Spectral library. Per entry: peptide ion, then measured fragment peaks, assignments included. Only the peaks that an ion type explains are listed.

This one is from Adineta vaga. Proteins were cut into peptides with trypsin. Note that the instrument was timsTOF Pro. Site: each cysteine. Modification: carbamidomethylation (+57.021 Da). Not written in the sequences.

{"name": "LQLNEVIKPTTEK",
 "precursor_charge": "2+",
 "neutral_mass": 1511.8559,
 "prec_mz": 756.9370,
 "Mz": [1272.721,1271.716,1158.635,1044.589,915.551,816.483,748.429,703.398,700.395,697.387,691.880,636.365,598.317,580.317,575.303,557.297,522.797,485.234,469.278,456.248,242.149],
 "ab": [31.5,26.1,54.2,27.9,49.1,92.1,13.8,74.0,59.2,18.5,22.3,84.9,39.0,16.7,100.0,15.8,14.3,19.9,20.5,30.0,22.8],
 "ion": ["y11+i","y11","y10","y9","y8","y7","prec-17(2+)","y6","y12(2+)","b6","y12-17(2+)","y11(2+)","b5","b5-18","y5","y5-18","y9(2+)","internal QLNE","b4","internal LNEV","b2"]}
Chance of being right: 99%

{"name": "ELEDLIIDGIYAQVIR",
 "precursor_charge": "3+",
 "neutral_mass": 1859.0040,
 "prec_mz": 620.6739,
 "Mz": [1034.564,980.494,919.540,862.521,749.431,732.405,713.378,695.356,685.380,600.288,586.369,582.281,572.292,515.331,487.204,471.249,387.271,245.076,225.125],
 "ab": [4.6,6.3,12.4,4.3,100.0,4.4,16.9,5.3,6.3,25.9,36.3,10.3,10.6,21.0,7.0,8.4,6.5,3.9,3.9],
 "ion": ["y9","b9-18","y8","y7","y6","y6-17","b6","b6-18","a6","b5","y5","b5-18","a5","y4","b4","internal LEDL","y3","internal ED","b2-18"]}
Chance of being right: 99%